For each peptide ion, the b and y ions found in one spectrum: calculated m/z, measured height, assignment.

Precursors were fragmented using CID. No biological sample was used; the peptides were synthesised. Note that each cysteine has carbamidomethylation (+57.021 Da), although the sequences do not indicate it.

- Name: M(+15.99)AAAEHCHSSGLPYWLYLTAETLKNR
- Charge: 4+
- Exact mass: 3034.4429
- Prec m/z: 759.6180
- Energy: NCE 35
* 219.080,3% b2
* 254.149,1% y6(3+)
* 265.674,1% y4(2+)
* 289.162,3% y2
* 290.117,3% b3
* 311.510,1% y8(3+)
* 314.131,2% b6(2+)
* 316.198,2% y5(2+)
* 337.797,1% b9(3+)
* 349.205,1% y9(3+)
* 361.154,3% b4
* 394.147,1% b7(2+)
* 416.238,4% y7(2+)
* 417.257,6% y3
* 423.510,1% b12(3+)
* 441.254,1% y11(3+)
* 455.861,2% b13(3+)
* 462.676,5% b8(2+)
* 466.762,5% y8(2+)
* 490.197,3% b5
* 503.280,1% y12(3+)
* 506.192,4% b9(2+)
* 510.215,2% b14(3+)
* 523.304,7% y9(2+)
* 530.341,4% y4
* 549.708,2% b10(2+)
* 572.242,4% b15(3+)
* 578.219,12% b11(2+)
* 589.986,19% y14(3+)
* 604.835,14% y10(2+)
* 627.255,7% b6
* 627.680,7% y15(3+)
* 631.389,11% y5
* 634.761,21% b12(2+)
* 646.688,9% y16(3+)
* 661.377,8% y11(2+)
* 664.291,2% b17(3+)
* 675.698,8% y17(3+)
* 701.985,10% b18(3+)
* 704.709,5% y18(3+)
* 735.668,10% b19(3+)
* 750.395,19% y19(3+)
* 754.417,1% y12(2+)
* 764.819,5% b14(2+)
* 787.286,5% b7
* 802.361,2% b21(3+)
* 831.468,19% y7
* 835.949,7% y13(2+)
* 836.044,7% b22(3+)
* 857.859,11% b15(2+)
* 873.738,5% b23(3+)
* 884.475,100% y14(2+)
* 916.437,96% b24(3+)
* 924.345,9% b8
* 932.516,25% y8
* 939.797,96% y24(3+)
* 941.017,30% y15(2+)
* 954.451,8% b25(3+)
* 969.528,23% y16(2+)
* 995.932,12% b17(2+)
* 1011.377,3% b9
* 1013.044,16% y17(2+)
* 1045.600,9% y9
* 1102.998,1% b19(2+)
* 1125.089,2% y19(2+)
* 1138.517,1% b20(2+)
* 1155.431,1% b11
* 1203.038,1% b21(2+)
* 1205.105,4% y20(2+)
* 1208.663,6% y10
* 1268.515,6% b12
* 1273.634,1% y21(2+)
* 1310.104,1% b23(2+)
* 1321.747,1% y11
* 1373.674,1% y23(2+)
* 1374.151,1% b24(2+)
* 1507.827,1% y12
* 1767.943,1% y14
* 1827.794,1% b16
* 1938.048,1% y16
$$$$

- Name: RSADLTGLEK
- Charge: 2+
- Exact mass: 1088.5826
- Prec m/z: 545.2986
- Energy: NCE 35
* 244.140,6% b2
* 272.148,3% b5(2+)
* 274.158,1% y5(2+)
* 276.155,15% y2
* 315.178,5% b3
* 322.672,1% b6(2+)
* 351.182,1% b7(2+)
* 388.213,2% y7(2+)
* 389.239,8% y3
* 407.725,8% b8(2+)
* 423.732,6% y8(2+)
* 430.204,100% b4
* 446.261,55% y4
* 467.248,4% y9(2+)
* 472.246,6% b9(2+)
* 644.336,17% b6
* 660.393,69% y6
* 701.358,50% b7
* 775.420,6% y7
* 814.442,80% b8
* 846.457,4% y8
* 933.489,11% y9
* 943.484,94% b9
$$$$

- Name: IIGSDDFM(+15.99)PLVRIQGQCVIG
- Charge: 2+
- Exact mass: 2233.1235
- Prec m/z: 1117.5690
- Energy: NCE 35
* 371.229,2% b4
* 448.222,6% y4
* 486.256,3% b5
* 565.311,3% y10(2+)
* 576.281,2% y5
* 601.283,6% b6
* 633.302,9% y6
* 670.379,5% y12(2+)
* 737.392,4% b13(2+)
* 748.351,4% b7
* 761.361,11% y7
* 801.421,4% b14(2+)
* 817.431,1% y14(2+)
* 829.932,4% b15(2+)
* 874.445,13% y8
* 893.961,8% b16(2+)
* 895.387,30% b8
* 932.458,2% y16(2+)
* 973.977,29% b17(2+)
* 975.974,1% y17(2+)
* 992.439,5% b9
* 1004.485,28% y18(2+)
* 1023.511,100% b18(2+)
* 1030.546,66% y9
* 1061.027,7% y19(2+)
* 1080.053,98% b19(2+)
* 1105.523,6% b10
* 1129.615,10% y10
* 1204.592,27% b11
* 1242.699,3% y11
* 1339.751,55% y12
* 1360.693,15% b12
* 1473.777,27% b13
* 1486.787,8% y13
* 1601.836,51% b14
* 1658.857,5% b15
* 1748.882,3% y15
* 1786.916,18% b16
* 1863.909,1% y16
* 1946.946,1% b17
$$$$

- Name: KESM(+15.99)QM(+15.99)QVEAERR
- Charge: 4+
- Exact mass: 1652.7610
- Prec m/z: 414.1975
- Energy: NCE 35
* 154.092,1% y3(3+)
* 166.114,6% y2(2+)
* 173.092,1% b3(2+)
* 175.119,5% y1
* 230.635,1% y3(2+)
* 246.610,5% b4(2+)
* 253.808,1% y6(3+)
* 258.145,4% b2
* 266.154,14% y4(2+)
* 296.495,4% y7(3+)
* 310.639,10% b5(2+)
* 330.675,26% y5(2+)
* 331.220,15% y2
* 345.506,24% y8(3+)
* 380.209,68% y6(2+)
* 384.157,43% b6(2+)
* 388.193,20% y9(3+)
* 437.204,12% y10(3+)
* 444.238,100% y7(2+)
* 448.186,9% b7(2+)
* 466.215,32% y11(3+)
* 492.212,19% b4
* 497.720,10% b8(2+)
* 509.229,41% y12(3+)
* 517.756,50% y8(2+)
* 531.300,2% y4
* 562.242,2% b9(2+)
* 581.785,15% y9(2+)
* 620.271,13% b5
* 655.303,1% y10(2+)
* 660.342,1% y5
* 662.281,1% b11(2+)
* 740.332,1% b12(2+)
* 759.411,1% y6
* 763.340,1% y12(2+)
* 767.306,2% b6
* 887.469,1% y7
* 895.365,1% b7
* 994.433,1% b8
$$$$

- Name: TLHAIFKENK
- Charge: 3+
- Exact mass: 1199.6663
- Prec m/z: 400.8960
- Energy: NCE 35
* 131.081,1% y2(2+)
* 147.113,1% y1
* 176.603,1% b3(2+)
* 212.121,1% b4(2+)
* 215.139,7% b2
* 259.650,1% y4(2+)
* 261.156,5% y2
* 268.663,1% b5(2+)
* 333.184,2% y5(2+)
* 342.197,1% b6(2+)
* 352.198,2% b3
* 390.198,2% y3
* 406.245,1% b7(2+)
* 423.235,1% b4
* 425.245,5% y7(2+)
* 470.766,4% b8(2+)
* 493.775,100% y8(2+)
* 518.293,1% y4
* 527.788,2% b9(2+)
* 536.319,5% b5
* 550.317,6% y9(2+)
* 665.362,2% y5
* 683.388,1% b6
* 778.446,2% y6
* 811.482,1% b7
* 849.483,1% y7
* 940.525,1% b8
$$$$

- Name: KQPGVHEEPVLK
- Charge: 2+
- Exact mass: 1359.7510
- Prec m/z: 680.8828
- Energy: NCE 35
* 257.161,7% b2
* 260.197,2% y2
* 324.185,1% b6(2+)
* 354.214,1% b3
* 359.265,1% y3
* 388.706,1% b7(2+)
* 411.235,1% b4
* 426.235,1% y7(2+)
* 453.227,1% b8(2+)
* 456.318,13% y4
* 501.754,1% b9(2+)
* 504.280,2% y9(2+)
* 510.303,4% b5
* 551.288,3% b10(2+)
* 552.806,48% y10(2+)
* 585.361,7% y5
* 607.830,79% b11(2+)
* 616.835,11% y11(2+)
* 647.362,2% b6
* 714.403,4% y6
* 776.405,5% b7
* 851.462,13% y7
* 905.448,12% b8
* 950.531,1% y8
* 1002.500,1% b9
* 1007.552,2% y9
* 1101.569,5% b10
* 1104.605,100% y10
* 1214.653,4% b11
* 1232.663,1% y11
$$$$

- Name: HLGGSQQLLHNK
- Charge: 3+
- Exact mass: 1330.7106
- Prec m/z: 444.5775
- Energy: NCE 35
* 126.079,1% b2(2+)
* 131.081,1% y2(2+)
* 147.113,2% y1
* 183.100,1% b4(2+)
* 199.611,2% y3(2+)
* 251.150,30% b2
* 256.153,3% y4(2+)
* 261.156,17% y2
* 290.646,9% b6(2+)
* 308.172,1% b3
* 312.695,5% y5(2+)
* 354.675,15% b7(2+)
* 365.193,9% b4
* 376.724,6% y6(2+)
* 398.215,22% y3
* 411.217,11% b8(2+)
* 452.225,12% b5
* 467.759,1% b9(2+)
* 484.270,1% y8(2+)
* 511.299,44% y4
* 536.288,27% b10(2+)
* 541.291,100% y10(2+)
* 580.284,21% b6
* 593.310,10% b11(2+)
* 597.833,57% y11(2+)
* 624.383,34% y5
* 708.342,29% b7
* 752.441,11% y6
* 821.426,10% b8
* 880.500,1% y7
* 934.510,5% b9
* 1024.553,1% y9
* 1071.569,1% b10
$$$$

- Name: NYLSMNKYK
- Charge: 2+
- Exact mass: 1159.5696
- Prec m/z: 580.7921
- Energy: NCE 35
* 276.661,1% y4(2+)
* 278.114,28% b2
* 310.176,8% y2
* 342.181,1% y5(2+)
* 385.697,1% y6(2+)
* 391.198,35% b3
* 426.208,1% b7(2+)
* 438.271,3% y3
* 442.239,17% y7(2+)
* 478.230,5% b4
* 507.739,1% b8(2+)
* 523.771,22% y8(2+)
* 552.314,11% y4
* 609.270,1% b5
* 683.354,16% y5
* 723.313,1% b6
* 770.387,99% y6
* 851.408,5% b7
* 883.471,100% y7
* 1014.471,13% b8
* 1046.534,1% y8
$$$$